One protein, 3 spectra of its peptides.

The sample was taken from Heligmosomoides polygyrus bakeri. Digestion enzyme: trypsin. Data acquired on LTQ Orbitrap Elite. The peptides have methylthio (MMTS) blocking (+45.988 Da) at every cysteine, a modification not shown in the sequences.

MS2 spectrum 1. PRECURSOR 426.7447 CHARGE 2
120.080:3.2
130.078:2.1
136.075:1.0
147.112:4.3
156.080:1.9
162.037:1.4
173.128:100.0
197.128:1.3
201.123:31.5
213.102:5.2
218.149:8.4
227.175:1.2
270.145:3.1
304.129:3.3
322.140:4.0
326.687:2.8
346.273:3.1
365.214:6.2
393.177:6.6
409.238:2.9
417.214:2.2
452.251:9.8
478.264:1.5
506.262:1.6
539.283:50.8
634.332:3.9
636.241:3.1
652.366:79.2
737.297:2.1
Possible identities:
* SLISSFAK, probability 99%
Labelled peaks: 147.112 -> y1 +K, 218.149 -> y2 +A, 365.214 -> y3 +F, 452.251 -> y4 +S, 539.283 -> y5 +S, 270.145 -> y5++, 652.366 -> y6 +I, 326.687 -> y6++, 201.123 -> b2 +SL, 173.128 -> a2, 227.175 -> int(LI), 304.129 -> int(SSF-H2O), 322.140 -> int(SSF), 393.177 -> int(SSFA), 120.080 -> F immonium

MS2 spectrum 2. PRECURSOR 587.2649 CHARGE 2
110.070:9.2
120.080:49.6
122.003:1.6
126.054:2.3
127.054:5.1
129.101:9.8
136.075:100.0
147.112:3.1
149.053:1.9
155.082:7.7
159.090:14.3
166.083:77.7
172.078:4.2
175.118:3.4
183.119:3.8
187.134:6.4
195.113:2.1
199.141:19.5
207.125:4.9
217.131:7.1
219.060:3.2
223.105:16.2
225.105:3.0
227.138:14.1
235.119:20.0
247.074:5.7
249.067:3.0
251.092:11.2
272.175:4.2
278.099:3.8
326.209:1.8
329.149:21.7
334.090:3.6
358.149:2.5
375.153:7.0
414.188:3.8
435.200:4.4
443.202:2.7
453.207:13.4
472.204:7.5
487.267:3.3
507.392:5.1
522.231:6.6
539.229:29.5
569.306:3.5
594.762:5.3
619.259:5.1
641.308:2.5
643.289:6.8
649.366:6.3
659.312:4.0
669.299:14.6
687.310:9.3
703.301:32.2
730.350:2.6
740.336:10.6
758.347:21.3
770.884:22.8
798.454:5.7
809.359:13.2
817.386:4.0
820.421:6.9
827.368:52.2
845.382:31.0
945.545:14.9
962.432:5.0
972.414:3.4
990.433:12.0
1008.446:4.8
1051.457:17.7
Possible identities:
* ESVHSFASYF, probability 99%
Labelled peaks: 166.083 -> y1 +F, 329.149 -> y2 +Y, 453.207 -> b4, 687.310 -> b6 +SF, 758.347 -> b7 +A, 845.382 -> b8 +S, 1008.446 -> b9 +Y, 703.301 -> y6-H2O, 435.200 -> b4-H2O, 522.231 -> b5-H2O, 669.299 -> b6-H2O, 740.336 -> b7-H2O, 827.368 -> b8-H2O, 414.188 -> b8-H2O++, 990.433 -> b9-H2O, 659.312 -> a6, 730.350 -> a7, 817.386 -> a8, 443.202 -> int(HSFA), 110.070 -> H immonium, 120.080 -> F immonium, 136.075 -> Y immonium

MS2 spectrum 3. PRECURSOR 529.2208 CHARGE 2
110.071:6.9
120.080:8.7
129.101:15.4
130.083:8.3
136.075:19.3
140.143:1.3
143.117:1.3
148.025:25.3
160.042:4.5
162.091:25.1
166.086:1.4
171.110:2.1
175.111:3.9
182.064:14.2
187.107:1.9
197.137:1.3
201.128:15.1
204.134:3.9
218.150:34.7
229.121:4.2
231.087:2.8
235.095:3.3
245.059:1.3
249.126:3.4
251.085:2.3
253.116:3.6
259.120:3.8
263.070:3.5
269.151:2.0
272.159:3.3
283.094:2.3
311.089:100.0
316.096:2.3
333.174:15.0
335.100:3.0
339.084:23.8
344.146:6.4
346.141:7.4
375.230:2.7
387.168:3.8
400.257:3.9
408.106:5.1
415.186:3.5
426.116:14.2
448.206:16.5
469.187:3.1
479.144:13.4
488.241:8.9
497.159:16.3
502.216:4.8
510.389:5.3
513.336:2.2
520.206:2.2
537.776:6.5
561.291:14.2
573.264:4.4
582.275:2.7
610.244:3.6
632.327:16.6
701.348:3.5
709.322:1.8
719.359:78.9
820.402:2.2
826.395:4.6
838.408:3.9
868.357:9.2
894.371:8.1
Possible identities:
* (+26.02)-YCSAIDDAK, probability 90%
Labelled peaks: 218.150 -> y2 +AK, 333.174 -> y3 +D, 448.206 -> y4 +D, 561.291 -> y5 +I, 632.327 -> y6 +A, 719.359 -> y7 +S, 868.357 -> y8 +C, 339.084 -> b2 +(+26.02)-YC, 426.116 -> b3 +S, 497.159 -> b4 +A, 610.244 -> b5 +I, 701.348 -> y7-H2O, 408.106 -> b3-H2O, 479.144 -> b4-H2O, 162.091 -> a1, 311.089 -> a2, 229.121 -> int(ID), 272.159 -> int(SAI), 344.146 -> int(IDD), 415.186 -> int(AIDD), 136.075 -> Y immonium

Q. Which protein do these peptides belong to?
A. Carboxylic ester hydrolase (ACE-1, F6LW93).

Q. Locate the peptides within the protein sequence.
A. ESVHSFASYF (391-400), SLISSFAK (516-523), YCSAIDDAK (563-571).

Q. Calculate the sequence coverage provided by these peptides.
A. Coverage 5% (27/580 residues).